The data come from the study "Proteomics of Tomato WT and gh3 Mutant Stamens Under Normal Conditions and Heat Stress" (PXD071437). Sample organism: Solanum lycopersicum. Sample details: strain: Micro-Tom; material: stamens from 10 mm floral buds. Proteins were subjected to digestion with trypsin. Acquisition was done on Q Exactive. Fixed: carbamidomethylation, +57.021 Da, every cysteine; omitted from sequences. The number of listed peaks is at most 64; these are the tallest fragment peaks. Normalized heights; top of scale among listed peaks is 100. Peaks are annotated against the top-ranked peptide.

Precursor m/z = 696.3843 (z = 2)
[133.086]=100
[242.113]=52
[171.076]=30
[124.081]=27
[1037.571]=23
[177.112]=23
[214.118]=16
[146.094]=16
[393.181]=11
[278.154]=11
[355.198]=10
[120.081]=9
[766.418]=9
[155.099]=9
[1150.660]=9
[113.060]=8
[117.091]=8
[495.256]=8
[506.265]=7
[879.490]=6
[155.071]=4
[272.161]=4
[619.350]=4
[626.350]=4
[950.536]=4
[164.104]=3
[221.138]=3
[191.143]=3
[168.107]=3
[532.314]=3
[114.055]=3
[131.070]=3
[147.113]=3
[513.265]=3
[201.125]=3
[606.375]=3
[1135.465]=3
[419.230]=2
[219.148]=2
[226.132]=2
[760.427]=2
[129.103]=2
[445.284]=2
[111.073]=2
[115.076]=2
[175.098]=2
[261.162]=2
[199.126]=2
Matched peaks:
| m/z | ion |
|---|---|
| 147.11 | y(1) +K |
| 278.15 | y(2) +M |
| 393.18 | y(3) +D |
| 506.27 | y(4) +L |
| 619.35 | y(5) +L |
| 766.42 | y(6) +F |
| 950.54 | y(8) +AL |
| 1037.57 | y(9) +S |
| 1150.66 | y(10) +I |
| 114.06 | b(1) +(+42.01)-A |
| 171.08 | b(2) +G |
| 242.11 | b(3) +A |
| 355.20 | b(4) +I |
| 513.27 | b(6) +SA |
| 626.35 | b(7) +L |
| 129.10 | y(1)-H2O |
| 495.26 | b(6)-H2O |
| 214.12 | a(3) |
| 201.13 | int. IS |
| 261.16 | int. LF |
| 272.16 | int. AIS |
| 419.23 | int. SALF |
| 445.28 | int. ALFL |
| 120.08 | immonium F |
Putative peptide: (+42.01)-AGAISALFLLDMK, 99%
Modifications: acetylation on the N-terminus
Molecular formula: C64H106N14O18S
Explained intensity: 49%
Bonds covered: 12 of 12
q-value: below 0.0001
Protein match: MHD domain-containing protein (LOC101256681, A0A3Q7H171)
Residues: 2-14
Neutral mass: 1390.754 Da